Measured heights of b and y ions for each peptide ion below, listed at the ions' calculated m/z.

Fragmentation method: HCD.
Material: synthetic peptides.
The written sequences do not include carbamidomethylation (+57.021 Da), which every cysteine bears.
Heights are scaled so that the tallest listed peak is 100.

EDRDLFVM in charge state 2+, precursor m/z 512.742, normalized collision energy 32
776.3574 <100.0> (b_6)
150.0583 <40.0> (y_1)
875.4258 <34.0> (b_7)
629.2889 <21.0> (b_5)
249.1267 <15.0> (y_2)
516.2049 <5.0> (b_4)

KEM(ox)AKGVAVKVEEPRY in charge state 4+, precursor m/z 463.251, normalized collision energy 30
435.2350 <100.0> (y_3)
693.3203 <77.8> (y_5)
182.0812 <72.3> (y_1)
545.7982 <66.7> (y_9++)
623.8431 <61.1> (y_11++)
564.2776 <44.4> (y_4)
574.6345 <44.4> (y_15+++)
792.3887 <38.9> (y_6)
460.7455 <33.3> (y_7++)
529.8050 <27.8> (b_10++)
465.7575 <22.2> (b_9++)
510.2797 <22.2> (y_8++)
604.3123 <22.2> (b_5)
396.6980 <16.7> (y_6++)
476.2173 <16.7> (b_4)
595.3324 <16.7> (y_10++)
386.5619 <11.1> (b_11+++)
416.2233 <11.1> (b_8++)
531.6204 <11.1> (y_14+++)
920.4836 <11.1> (y_7)
218.1212 <5.6> (y_3++)
472.5903 <5.6> (b_13+++)
930.5077 <5.6> (b_9)

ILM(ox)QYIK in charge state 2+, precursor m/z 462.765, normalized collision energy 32
698.3542 <100.0> (y_5)
811.4382 <81.0> (y_6)
147.1128 <30.0> (y_1)
551.3188 <26.0> (y_4)
423.2602 <21.0> (y_3)
227.1754 <19.0> (b_2)
260.1969 <12.0> (y_2)
406.2227 <12.0> (y_6++)
665.3327 <7.0> (b_5)
349.6807 <6.0> (y_5++)
778.4167 <5.0> (b_6)

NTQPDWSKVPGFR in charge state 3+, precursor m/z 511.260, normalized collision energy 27
594.8116 <100.0> (y_10++)
476.2616 <54.0> (y_4)
216.0979 <12.0> (b_2)
488.7718 <12.0> (y_8++)
575.3300 <10.0> (y_5)
238.6344 <8.0> (y_4++)
658.8409 <8.0> (y_11++)
546.2853 <5.0> (y_9++)
709.3647 <5.0> (y_12++)
790.4570 <4.0> (y_7)
344.1565 <3.0> (b_3)
703.4250 <3.0> (y_6)
175.1190 <2.0> (y_1)
288.1686 <2.0> (y_5++)
379.2088 <2.0> (y_3)
976.5363 <2.0> (y_8)
352.2161 <1.0> (y_6++)
395.7321 <1.0> (y_7++)
1091.5632 <1.0> (y_9)

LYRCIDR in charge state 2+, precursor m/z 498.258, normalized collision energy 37
175.1190 <100.0> (y_1)
821.3975 <41.0> (b_6)
563.2606 <36.0> (y_4)
593.2864 <15.0> (b_4)
433.2558 <13.0> (b_3)
290.1459 <8.0> (y_2)
360.1845 <7.0> (y_5++)
706.3705 <7.0> (b_5)
441.7162 <5.0> (y_6++)

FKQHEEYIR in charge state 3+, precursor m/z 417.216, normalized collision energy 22
551.7856 <100.0> (y_8++)
487.7382 <59.8> (y_7++)
580.3090 <37.0> (y_4)
451.2664 <33.7> (y_3)
335.6690 <32.6> (b_5++)
709.3515 <27.2> (y_5)
400.1903 <22.8> (b_6++)
271.1477 <19.6> (b_4++)
423.7089 <18.5> (y_6++)
541.2881 <18.5> (b_4)
175.1190 <15.2> (y_1)
276.1707 <14.1> (b_2)
288.2030 <7.6> (y_2)
481.7220 <6.5> (b_7++)
355.1794 <5.4> (y_5++)
846.4105 <5.4> (y_6)
538.2640 <4.3> (b_8++)
404.2292 <2.2> (b_3)

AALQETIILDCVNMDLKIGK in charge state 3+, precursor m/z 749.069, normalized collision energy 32
918.5077 <100.0> (y_8)
759.9045 <83.0> (y_13++)
204.1343 <81.0> (y_2)
1292.6337 <76.0> (y_11)
317.2183 <67.0> (y_3)
931.4918 <63.0> (y_16++)
1405.7178 <60.0> (y_12)
703.3625 <57.0> (y_12++)
143.0815 <55.0> (b_2)
256.1656 <50.0> (b_3)
147.1128 <47.0> (y_1)
558.3973 <46.0> (y_5)
673.4243 <46.0> (y_6)
445.3133 <43.0> (y_4)
1017.5761 <41.0> (y_9)
866.9705 <37.0> (y_15++)
1177.6068 <37.0> (y_10)
816.4466 <33.0> (y_14++)
804.4648 <27.0> (y_7)
646.8205 <26.0> (y_11++)
727.3985 <25.0> (b_7)
995.5210 <25.0> (y_17++)
384.2242 <11.0> (b_4)
1518.8019 <11.0> (y_13)
513.2667 <9.0> (b_5)
589.3070 <9.0> (y_10++)

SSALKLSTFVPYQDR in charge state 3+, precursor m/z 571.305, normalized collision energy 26
678.3206 <100.0> (y_5)
339.6639 <51.0> (y_5++)
935.5197 <36.0> (b_9)
581.2678 <8.0> (y_4)
788.4512 <8.0> (b_8)
1034.5880 <7.0> (b_10)
777.3890 <5.0> (y_6)
389.1981 <4.0> (y_6++)
418.2045 <4.0> (y_3)
175.1190 <3.0> (y_1)
468.2635 <3.0> (b_9++)
359.1925 <2.0> (b_4)
600.3715 <2.0> (b_6)
769.4223 <2.0> (y_13++)

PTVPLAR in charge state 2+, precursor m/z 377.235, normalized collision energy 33
456.2929 <100.0> (y_4)
656.4090 <56.0> (y_6)
175.1190 <50.0> (y_1)
555.3613 <40.0> (y_5)
199.1077 <27.0> (b_2)
228.6501 <6.0> (y_4++)
359.2401 <5.0> (y_3)
246.1561 <3.0> (y_2)

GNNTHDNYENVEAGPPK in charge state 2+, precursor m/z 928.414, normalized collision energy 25
341.2183 <100.0> (y_3)
398.2398 <91.0> (y_4)
735.3364 <83.0> (y_13++)
469.2769 <79.0> (y_5)
1332.6067 <62.0> (y_12)
639.2481 <53.0> (b_6)
524.2212 <49.0> (b_5)
785.8602 <40.0> (y_14++)
1515.6095 <40.0> (b_14)
598.3195 <39.0> (y_6)
1217.5797 <39.0> (y_11)
842.8817 <36.0> (y_15++)
940.4734 <35.0> (y_9)
916.3544 <33.0> (b_8)
1258.5083 <32.0> (b_11)
1458.5880 <31.0> (b_13)
1387.5509 <29.0> (b_12)
1469.6655 <29.0> (y_13)
753.2911 <28.0> (b_7)
811.4308 <27.0> (y_8)
1103.5367 <26.0> (y_10)
387.1623 <19.0> (b_4)
1045.3970 <18.0> (b_9)
697.3879 <14.0> (y_7)
244.1656 <13.0> (y_2)
1159.4399 <11.0> (b_10)
758.3084 <9.0> (b_14++)
899.9032 <7.0> (y_16++)
286.1146 <6.0> (b_3)
806.8348 <5.0> (b_15++)
855.3611 <4.0> (b_16++)
172.0717 <3.0> (b_2)

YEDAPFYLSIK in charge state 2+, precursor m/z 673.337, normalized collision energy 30
867.4974 <100.0> (y_7)
1053.5615 <78.0> (y_9)
408.1401 <57.0> (b_3)
293.1132 <45.0> (b_2)
938.5346 <23.0> (y_8)
1182.6041 <16.0> (y_10)
347.2289 <15.0> (y_3)
460.3130 <12.0> (y_4)
623.3763 <11.0> (y_5)
434.2524 <10.0> (y_7++)
147.1128 <7.0> (y_1)
479.1772 <7.0> (b_4)
770.4447 <7.0> (y_6)
260.1969 <3.0> (y_2)

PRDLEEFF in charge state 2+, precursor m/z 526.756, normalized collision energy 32
740.3574 <100.0> (b_6)
166.0863 <43.0> (y_1)
887.4258 <30.0> (b_7)
611.3148 <24.0> (b_5)
313.1547 <15.0> (y_2)
370.6823 <12.0> (b_6++)
306.1610 <6.0> (b_5++)
369.1881 <5.0> (b_3)
482.2722 <5.0> (b_4)
254.1611 <4.0> (b_2)
444.2165 <1.0> (b_7++)

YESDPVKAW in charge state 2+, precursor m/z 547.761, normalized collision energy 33
600.3504 <100.0> (y_5)
293.1132 <89.0> (b_2)
404.2292 <61.0> (y_3)
802.4094 <52.0> (y_7)
205.0972 <26.0> (y_1)
931.4520 <17.0> (y_8)
276.1343 <13.0> (y_2)
300.6788 <13.0> (y_5++)
715.3774 <13.0> (y_6)
495.1722 <9.0> (b_4)
380.1452 <8.0> (b_3)
890.4254 <8.0> (b_8)
503.2976 <6.0> (y_4)
691.2933 <5.0> (b_6)
592.2249 <3.0> (b_5)
819.3883 <2.0> (b_7)

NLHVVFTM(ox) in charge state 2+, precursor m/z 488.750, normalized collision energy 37
166.0532 <100.0> (y_1)
365.1932 <98.0> (b_3)
464.2616 <62.0> (b_4)
267.1009 <40.0> (y_2)
563.3300 <29.0> (b_5)
710.3984 <6.0> (b_6)
228.1343 <4.0> (b_2)
414.1693 <2.0> (y_3)